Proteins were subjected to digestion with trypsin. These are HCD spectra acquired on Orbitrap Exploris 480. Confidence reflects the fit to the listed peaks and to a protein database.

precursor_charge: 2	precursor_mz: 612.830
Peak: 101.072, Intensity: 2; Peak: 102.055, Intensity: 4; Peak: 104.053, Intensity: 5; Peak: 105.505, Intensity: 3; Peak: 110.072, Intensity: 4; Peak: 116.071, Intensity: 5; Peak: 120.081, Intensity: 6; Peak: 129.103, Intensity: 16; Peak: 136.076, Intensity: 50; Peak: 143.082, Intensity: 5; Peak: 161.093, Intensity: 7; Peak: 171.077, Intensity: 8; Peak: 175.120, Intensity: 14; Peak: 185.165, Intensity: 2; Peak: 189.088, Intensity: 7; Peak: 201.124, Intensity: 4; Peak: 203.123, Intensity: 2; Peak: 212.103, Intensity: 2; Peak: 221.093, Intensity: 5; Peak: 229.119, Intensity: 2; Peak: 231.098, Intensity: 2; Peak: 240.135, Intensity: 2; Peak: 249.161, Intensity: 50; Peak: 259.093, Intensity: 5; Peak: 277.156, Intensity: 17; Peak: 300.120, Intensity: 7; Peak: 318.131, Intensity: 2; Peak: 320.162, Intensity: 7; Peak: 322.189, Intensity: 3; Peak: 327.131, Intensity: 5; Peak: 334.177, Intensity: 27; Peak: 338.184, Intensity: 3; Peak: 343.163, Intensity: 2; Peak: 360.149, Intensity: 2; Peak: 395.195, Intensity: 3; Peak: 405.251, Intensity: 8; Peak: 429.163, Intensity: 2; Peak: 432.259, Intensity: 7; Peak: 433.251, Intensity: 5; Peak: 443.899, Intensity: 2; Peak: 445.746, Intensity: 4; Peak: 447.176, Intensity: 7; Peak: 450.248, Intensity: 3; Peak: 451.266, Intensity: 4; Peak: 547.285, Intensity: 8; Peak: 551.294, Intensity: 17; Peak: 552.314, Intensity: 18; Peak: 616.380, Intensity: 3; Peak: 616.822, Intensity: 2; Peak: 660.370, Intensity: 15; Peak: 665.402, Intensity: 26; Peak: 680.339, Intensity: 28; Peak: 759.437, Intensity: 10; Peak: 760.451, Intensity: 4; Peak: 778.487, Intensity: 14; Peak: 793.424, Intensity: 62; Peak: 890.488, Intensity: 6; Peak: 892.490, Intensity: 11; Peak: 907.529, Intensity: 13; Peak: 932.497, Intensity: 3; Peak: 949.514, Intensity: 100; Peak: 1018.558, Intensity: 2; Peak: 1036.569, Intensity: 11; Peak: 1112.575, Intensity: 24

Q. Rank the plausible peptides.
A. STEEILTLYR, probability 99%

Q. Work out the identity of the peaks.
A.
imm. E 102.055
imm. Y 136.076
a2 161.093
b2-H2O 171.077
y1 175.120
b2 189.088
b3-H2O 300.120
b3 318.131
y2 338.184
b4-H2O 429.163
b4 447.176
y3 451.266
y4 552.314
y5 665.402
y6 778.487
y7 907.529
y8-H2O 1018.558
y8 1036.569
Likely co-fragmented peptide: IYGVLETQFR/2 at m/z 613.34, with b2 277.156, y2 322.189, b3 334.177, y3 450.248, y4 551.294, y5 680.339, y6 793.424, y7 892.490, y8 949.514, y9 1112.575